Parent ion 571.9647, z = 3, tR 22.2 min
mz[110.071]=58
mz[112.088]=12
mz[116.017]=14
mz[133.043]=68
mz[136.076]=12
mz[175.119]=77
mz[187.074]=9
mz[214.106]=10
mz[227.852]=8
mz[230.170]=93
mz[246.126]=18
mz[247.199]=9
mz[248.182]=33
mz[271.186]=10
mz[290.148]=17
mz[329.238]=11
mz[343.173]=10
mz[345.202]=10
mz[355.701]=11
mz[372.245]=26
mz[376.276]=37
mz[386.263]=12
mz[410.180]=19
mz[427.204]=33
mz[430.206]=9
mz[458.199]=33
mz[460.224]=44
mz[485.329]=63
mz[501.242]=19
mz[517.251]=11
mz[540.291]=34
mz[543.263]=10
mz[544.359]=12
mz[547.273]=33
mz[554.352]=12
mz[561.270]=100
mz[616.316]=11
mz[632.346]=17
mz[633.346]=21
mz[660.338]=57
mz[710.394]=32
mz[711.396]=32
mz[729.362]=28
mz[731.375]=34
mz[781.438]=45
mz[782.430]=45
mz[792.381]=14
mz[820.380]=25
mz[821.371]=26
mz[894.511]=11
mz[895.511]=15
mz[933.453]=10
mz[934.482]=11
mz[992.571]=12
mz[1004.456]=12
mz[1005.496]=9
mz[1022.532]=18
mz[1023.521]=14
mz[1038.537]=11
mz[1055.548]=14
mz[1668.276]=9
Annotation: {"175.119": "y1", "290.148": "y2", "427.204": "y3", "214.106": "y3^2+", "540.291": "y4", "710.394": "y5", "355.701": "y5^2+", "781.438": "y6", "894.511": "y7", "345.202": "b1", "460.224": "b2", "561.270": "b3", "660.338": "b4", "820.380": "b5", "933.453": "b6", "410.180": "y3-NH3", "543.263": "b3-H2O", "632.346": "a4", "792.381": "a5", "110.071": "Imm-H", "112.088": "Imm-R-NH3", "133.043": "Imm-C(cam)", "230.170": "tag ion"}
Suggested sequence: [+229.1629]-DDTVC[+57.0215]LAK[+42.0106]LHDR
Probability correct: 0.90
Chemical formula: C69[13C]4H121N20[15N]O24S; Error: +0.2 ppm; Explained intensity: 53%; Bond coverage: 11 of 11; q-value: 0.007; Protein's organism: Homo sapiens; Measured neutral mass: 1712.872 Da; Stretches of unproven order: none

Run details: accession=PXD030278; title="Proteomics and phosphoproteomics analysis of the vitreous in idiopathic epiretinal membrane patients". The sample comes from Homo sapiens. Vitreous lysed with protease and phosphatase inhibitors, acetone-precipitated, trypsin-digested, TMT-labelled, high-pH RP fractionated into 9 fractions, IMAC phosphopeptide enrichment; nanoLC-MS/MS on Orbitrap Exploris 480 with FAIMS, DDA HCD. Sample details: material: vitreous humor. Proteins were subjected to digestion with trypsin. Spectra from Orbitrap Exploris 480, fragmentation method HCD.